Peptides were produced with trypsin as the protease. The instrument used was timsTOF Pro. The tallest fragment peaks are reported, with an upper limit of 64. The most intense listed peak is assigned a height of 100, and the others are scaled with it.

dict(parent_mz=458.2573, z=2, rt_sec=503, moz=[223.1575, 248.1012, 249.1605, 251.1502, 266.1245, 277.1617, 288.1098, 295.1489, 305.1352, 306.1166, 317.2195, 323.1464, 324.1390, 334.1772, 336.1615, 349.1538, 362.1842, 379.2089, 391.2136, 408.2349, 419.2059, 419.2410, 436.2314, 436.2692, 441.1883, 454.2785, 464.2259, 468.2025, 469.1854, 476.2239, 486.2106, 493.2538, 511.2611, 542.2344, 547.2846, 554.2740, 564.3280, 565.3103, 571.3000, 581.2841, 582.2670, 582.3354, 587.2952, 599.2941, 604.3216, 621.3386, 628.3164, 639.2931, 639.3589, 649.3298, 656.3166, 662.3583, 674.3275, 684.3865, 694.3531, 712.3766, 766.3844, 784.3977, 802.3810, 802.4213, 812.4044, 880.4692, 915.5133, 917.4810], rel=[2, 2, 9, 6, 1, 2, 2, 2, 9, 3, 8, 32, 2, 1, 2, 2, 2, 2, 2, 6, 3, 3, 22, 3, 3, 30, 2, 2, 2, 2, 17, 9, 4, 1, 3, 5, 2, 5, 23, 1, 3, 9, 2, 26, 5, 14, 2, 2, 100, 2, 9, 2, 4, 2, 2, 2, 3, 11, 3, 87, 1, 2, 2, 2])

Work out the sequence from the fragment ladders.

Given a precursor m/z of 458.2573 and a charge of 2+, the neutral mass equals 914.500 Da.

y series from the C-terminal end, starting value H2O + H+ (19.018):
y? 317.2195: +298.2017 = an open gap
y? 454.2785: +137.0590 = H
y? 582.3354: +128.0569 = Q
y? 639.3589: +57.0235 = G
y? 802.4213: +163.0624 = Y
Gap between the last y ion and the whole peptide (MH+): 113.09 = L/I

b series, N-terminal residue first, counted from a proton (1.007):
b? 334.1772: +333.1699 = an open gap
b? 599.2941: +265.1169 = a mass that would fit H + Q
b? 712.3766: +113.0825 = L/I
Last b ion to whole peptide (MH+, less water): 185.12 = a mass that would fit G + K

So far the sequence reads LYGQHL<gap 185.12>, with masses in place of the unread parts. Any L could be I.

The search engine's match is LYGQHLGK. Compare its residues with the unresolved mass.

185.12 = GK (calculated 185.116)
Its calculated mass is 914.497 Da, and the precursor gives 914.500.

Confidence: high, 99%
Annotated peaks: 223.1575: internal HL-CO, 249.1605: a2, 251.1502: internal HL, 266.1245: internal QH, 317.2195: y3, 323.1464: internal GQH, 334.1772: b3, 349.1538: internal YGQ, 379.2089: internal QHL, 436.2314: internal GQHL, 436.2692: y4-H2O, 454.2785: y4, 486.2106: internal YGQH, 565.3103: y5-NH3, 571.3000: a5, 581.2841: b5-H2O, 582.2670: b5-NH3, 582.3354: y5, 599.2941: b5, 639.3589: y6, 684.3865: a6, 712.3766: b6, 802.4213: y7